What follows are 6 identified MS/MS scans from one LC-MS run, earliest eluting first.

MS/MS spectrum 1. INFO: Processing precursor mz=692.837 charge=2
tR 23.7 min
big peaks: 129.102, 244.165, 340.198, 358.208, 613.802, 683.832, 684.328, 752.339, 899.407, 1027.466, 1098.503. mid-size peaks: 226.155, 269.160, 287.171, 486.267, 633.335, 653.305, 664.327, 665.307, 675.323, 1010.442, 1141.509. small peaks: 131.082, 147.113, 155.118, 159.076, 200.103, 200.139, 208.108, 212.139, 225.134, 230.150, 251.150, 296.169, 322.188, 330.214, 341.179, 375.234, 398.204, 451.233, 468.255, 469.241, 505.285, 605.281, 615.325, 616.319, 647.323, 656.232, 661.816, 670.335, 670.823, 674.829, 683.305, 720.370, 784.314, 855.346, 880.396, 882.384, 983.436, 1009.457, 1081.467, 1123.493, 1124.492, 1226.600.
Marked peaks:
129.102  y1-18
131.082  a2
147.113  y1
159.076  b2
200.103  AQ internal
200.139  KA internal
212.139  TK-18 internal
226.155  y2-18
230.150  TK internal
244.165  y2
269.160  b3-18
287.171  b3
330.214  a4
340.198  b4-18
341.179  b4-17
358.208  b4
468.255  b5-18
469.241  b5-17
486.267  b5
613.802  y10(2+)
615.325  b6-18
633.335  b6
664.327  y11(2+)
665.307  y5
683.832  precursor-18(2+)
684.328  precursor-17(2+)
720.370  b7
752.339  y6
880.396  b8
882.384  y7-17
899.407  y7
1009.457  b9-18
1010.442  b9-17
1027.466  b9
1081.467  y9-17
1098.503  y9
1123.493  b10-18
1124.492  b10-17
1141.509  b10
1226.600  y10
Candidates:
1) GTKAQFSC(+57.02)FNPK: 0.99
Theoretical neutral mass: 1383.6605 Da | Explained intensity: 90% | Observed mass: 1383.659 Da

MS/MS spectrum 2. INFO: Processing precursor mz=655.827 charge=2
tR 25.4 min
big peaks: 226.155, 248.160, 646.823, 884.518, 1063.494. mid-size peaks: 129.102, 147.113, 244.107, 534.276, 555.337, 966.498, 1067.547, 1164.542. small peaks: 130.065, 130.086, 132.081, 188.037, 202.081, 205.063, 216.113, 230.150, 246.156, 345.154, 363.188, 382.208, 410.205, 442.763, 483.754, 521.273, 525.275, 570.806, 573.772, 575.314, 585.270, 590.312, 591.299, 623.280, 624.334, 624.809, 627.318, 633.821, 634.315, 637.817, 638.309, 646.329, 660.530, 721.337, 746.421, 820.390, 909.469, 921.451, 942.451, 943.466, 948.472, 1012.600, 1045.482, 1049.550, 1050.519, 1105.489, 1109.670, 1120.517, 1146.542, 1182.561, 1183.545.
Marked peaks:
129.102  y1-18
130.086  y1-17
147.113  y1
216.113  a2
230.150  y2-18
244.107  b2
248.160  y2
345.154  b3
363.188  y3
483.754  y9(2+)
525.275  y10-18(2+)
534.276  y10(2+)
573.772  b11-18(2+)
590.312  y6
627.318  y11(2+)
646.823  precursor-18(2+)
721.337  b6
746.421  y7
909.469  y8
948.472  b9
966.498  y9
1045.482  b10-18
1049.550  y10-18
1050.519  y10-17
1063.494  b10
1067.547  y10
1146.542  b11-18
1164.542  b11
Candidates:
1) GWTGYRGGLDTK: 0.99
Theoretical neutral mass: 1309.6415 Da | Explained intensity: 66% | Observed mass: 1309.639 Da

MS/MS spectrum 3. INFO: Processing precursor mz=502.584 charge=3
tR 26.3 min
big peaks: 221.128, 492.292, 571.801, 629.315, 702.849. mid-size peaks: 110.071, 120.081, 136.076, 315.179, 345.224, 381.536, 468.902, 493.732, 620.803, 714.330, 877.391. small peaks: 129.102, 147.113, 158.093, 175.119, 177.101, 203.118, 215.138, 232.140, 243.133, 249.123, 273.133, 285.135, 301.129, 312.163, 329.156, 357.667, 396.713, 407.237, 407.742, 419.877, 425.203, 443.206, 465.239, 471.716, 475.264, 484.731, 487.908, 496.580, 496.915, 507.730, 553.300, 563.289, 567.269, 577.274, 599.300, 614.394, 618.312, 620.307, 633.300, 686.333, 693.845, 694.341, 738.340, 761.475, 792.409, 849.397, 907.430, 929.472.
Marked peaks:
110.071  Imm-H
120.081  Imm-F
136.076  Imm-Y
158.093  y1-17
175.119  y1
221.128  a2
232.140  y2
249.123  b2
273.133  HY-28 internal
285.135  HF internal
301.129  HY internal
315.179  y5(2+)
329.156  DGR internal
345.224  y3
357.667  b6(2+)
381.536  y9(3+)
396.713  y6(2+)
419.877  y10(3+)
465.239  y7(2+)
468.902  y11(3+)
475.264  y4-17
492.292  y4
496.580  precursor-18(3+)
496.915  precursor-18(3+) isotope
507.730  b8(2+)
563.289  y9-17(2+)
571.801  y9(2+)
577.274  b5
620.307  y10-18(2+)
620.803  y10-17(2+)
629.315  y10(2+)
686.333  a6
693.845  y11-18(2+)
694.341  y11-17(2+)
702.849  y11(2+)
714.330  b6
792.409  y6
849.397  a7
877.391  b7
929.472  y7
Candidates:
1) TFDGRHYHFLGR: 0.99
Theoretical neutral mass: 1504.7324 Da | Explained intensity: 87% | Observed mass: 1504.730 Da

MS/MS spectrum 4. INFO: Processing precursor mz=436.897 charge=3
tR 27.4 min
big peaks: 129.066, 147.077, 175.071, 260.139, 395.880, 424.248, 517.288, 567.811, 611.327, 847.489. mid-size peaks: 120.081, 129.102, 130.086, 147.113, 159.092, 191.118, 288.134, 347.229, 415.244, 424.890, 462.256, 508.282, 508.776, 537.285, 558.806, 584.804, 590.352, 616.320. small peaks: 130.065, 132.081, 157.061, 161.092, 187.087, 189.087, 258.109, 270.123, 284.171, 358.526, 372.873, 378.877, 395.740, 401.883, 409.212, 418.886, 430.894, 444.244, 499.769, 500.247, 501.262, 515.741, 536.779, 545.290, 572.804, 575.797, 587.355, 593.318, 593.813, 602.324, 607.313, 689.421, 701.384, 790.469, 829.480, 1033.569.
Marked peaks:
129.102  y1-18
130.086  y1-17
147.077  a2
147.113  y1
157.061  b2-18
159.092  Imm-W
161.092  ST-28 internal
175.071  b2
189.087  ST internal
258.109  b3-18
260.139  TW-28 internal
270.123  TW-18 internal
288.134  TW internal
347.229  y3
378.877  y10(3+)
395.740  y7(2+)
415.244  y8-18(2+)
424.248  y8(2+)
430.894  precursor-18(3+)
444.244  y4-18
462.256  y4
508.282  y9-18(2+)
508.776  y9-17(2+)
517.288  y9(2+)
558.806  y10-18(2+)
567.811  y10(2+)
590.352  y5
602.324  y11-18(2+)
611.327  y11(2+)
689.421  y6
790.469  y7
829.480  y8-18
847.489  y8
1033.569  y9
Candidates:
1) SSTWGTVKDSLK: 0.99
Theoretical neutral mass: 1307.6721 Da | Explained intensity: 72% | Observed mass: 1307.669 Da

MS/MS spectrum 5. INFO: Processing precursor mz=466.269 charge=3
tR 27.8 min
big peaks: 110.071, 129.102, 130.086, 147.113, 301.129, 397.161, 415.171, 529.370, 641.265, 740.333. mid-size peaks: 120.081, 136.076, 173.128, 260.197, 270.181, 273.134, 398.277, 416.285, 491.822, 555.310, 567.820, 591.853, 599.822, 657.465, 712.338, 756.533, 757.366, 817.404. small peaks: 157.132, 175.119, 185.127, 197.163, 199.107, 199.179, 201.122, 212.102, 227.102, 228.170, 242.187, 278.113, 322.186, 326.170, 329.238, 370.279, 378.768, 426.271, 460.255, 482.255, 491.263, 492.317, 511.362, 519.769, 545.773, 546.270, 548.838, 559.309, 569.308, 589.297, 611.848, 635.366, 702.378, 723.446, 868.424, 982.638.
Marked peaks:
110.071  Imm-H
129.102  y1-18
130.086  y1-17
136.076  Imm-Y
147.113  y1
199.107  PE-28 internal
212.102  NP internal
227.102  PE internal
228.170  VK internal
242.187  y2-18
260.197  y2
270.181  LGV internal
273.134  a2
278.113  YN internal
301.129  b2
326.170  PEV internal
329.238  y6(2+)
378.768  y7(2+)
397.161  b3-18
398.277  y4-18
415.171  b3
416.285  y4
482.255  b8-18(2+)
491.263  b8(2+)
491.822  y9(2+)
519.769  b9(2+)
529.370  y5
548.838  y10(2+)
569.308  b10(2+)
641.265  b5
657.465  y6
712.338  a6
740.333  b6
756.533  y7
868.424  b7
982.638  y9
Candidates:
1) HYNPEVKLGVIK: 0.99
Theoretical neutral mass: 1395.7874 Da | Explained intensity: 77% | Observed mass: 1395.785 Da

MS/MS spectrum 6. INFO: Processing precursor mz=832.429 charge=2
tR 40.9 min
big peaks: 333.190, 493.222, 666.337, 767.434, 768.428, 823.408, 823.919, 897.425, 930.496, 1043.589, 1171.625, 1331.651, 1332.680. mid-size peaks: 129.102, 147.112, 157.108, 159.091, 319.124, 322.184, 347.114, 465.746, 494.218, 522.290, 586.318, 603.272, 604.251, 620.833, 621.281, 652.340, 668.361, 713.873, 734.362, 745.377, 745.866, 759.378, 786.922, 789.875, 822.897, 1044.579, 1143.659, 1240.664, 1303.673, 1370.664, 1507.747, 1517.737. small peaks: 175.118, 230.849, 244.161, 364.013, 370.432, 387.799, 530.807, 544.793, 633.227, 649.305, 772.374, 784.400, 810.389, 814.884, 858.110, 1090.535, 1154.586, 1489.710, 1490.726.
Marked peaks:
129.102  y1-18
147.112  y1
159.091  Imm-W
333.190  y2
347.114  C(+57.02)W internal
465.746  b7(2+)
493.222  y3
522.290  b8(2+)
586.318  b9(2+)
603.272  y4-18
604.251  y4-17
621.281  y4
666.337  b10(2+)
668.361  b5
734.362  y5
745.866  y11-17(2+)
759.378  b11(2+)
767.434  b6
823.919  precursor-17(2+)
897.425  y6
930.496  b7
1043.589  b8
1171.625  b9
1303.673  a10
1331.651  b10
1490.726  y11-17
1507.747  y11
1517.737  b11
Candidates:
1) RHNFLVYLQC(+57.02)WK: 0.99
Theoretical neutral mass: 1662.8453 Da | Explained intensity: 64% | Observed mass: 1662.843 Da

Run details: Experimental condition: run type: standard. MS2 fragmentation method: HCD. The sample consists of synthetic peptides.